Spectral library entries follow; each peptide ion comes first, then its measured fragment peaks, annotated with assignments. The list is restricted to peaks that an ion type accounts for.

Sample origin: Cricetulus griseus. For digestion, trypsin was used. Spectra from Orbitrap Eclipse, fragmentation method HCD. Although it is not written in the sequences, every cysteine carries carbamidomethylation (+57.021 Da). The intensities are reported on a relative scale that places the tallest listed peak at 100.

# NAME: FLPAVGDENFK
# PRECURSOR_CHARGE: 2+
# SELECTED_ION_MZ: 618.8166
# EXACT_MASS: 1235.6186
* 129.10 -> 20.34 = y1-H2O,
* 130.09 -> 5.29 = y1-NH3,
* 141.10 -> 48.51 = internal-PA-CO,
* 147.11 -> 12.95 = y1,
* 169.10 -> 79.59 = internal-PA,
* 233.16 -> 67.87 = a2,
* 261.16 -> 18.20 = b2,
* 268.16 -> 18.65 = internal-PAV,
* 408.22 -> 7.71 = y3,
* 440.21 -> 10.44 = y8^2+,
* 480.23 -> 6.26 = y9-NH3^2+,
* 488.74 -> 100.00 = y9^2+,
* 537.26 -> 14.01 = y4,
* 709.31 -> 56.93 = y6,
* 808.38 -> 70.46 = y7,
* 879.42 -> 46.31 = y8,
* 976.47 -> 71.04 = y9
Assignment confidence: 99%

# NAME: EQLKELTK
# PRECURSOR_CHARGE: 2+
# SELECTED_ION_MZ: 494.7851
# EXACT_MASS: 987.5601
* 129.10 -> 54.83 = y1-H2O,
* 130.09 -> 19.35 = y1-NH3,
* 147.11 -> 32.94 = y1,
* 240.10 -> 13.86 = b2-H2O,
* 248.16 -> 9.28 = y2,
* 258.11 -> 11.24 = b2,
* 361.24 -> 6.13 = y3,
* 421.26 -> 10.15 = y7-H2O^2+,
* 421.76 -> 13.33 = y7-NH3^2+,
* 485.78 -> 100.00 = parent-H2O^2+,
* 490.29 -> 8.31 = y4,
* 610.32 -> 12.91 = b5-H2O,
* 618.38 -> 13.68 = y5,
* 731.47 -> 27.35 = y6,
* 842.46 -> 6.90 = b7
Assignment confidence: 99%

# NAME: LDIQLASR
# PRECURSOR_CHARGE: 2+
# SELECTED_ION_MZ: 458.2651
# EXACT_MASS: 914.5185
* 101.07 -> 6.27 = immonium Q,
* 175.12 -> 11.40 = y1,
* 201.12 -> 15.15 = a2,
* 229.12 -> 100.00 = b2,
* 262.15 -> 4.58 = y2,
* 333.19 -> 17.40 = y3,
* 342.21 -> 4.30 = b3,
* 344.21 -> 6.83 = y6^2+,
* 446.27 -> 35.86 = y4,
* 557.30 -> 10.11 = y5-NH3,
* 574.33 -> 34.24 = y5,
* 687.41 -> 25.12 = y6,
* 802.44 -> 27.55 = y7
Assignment confidence: 99%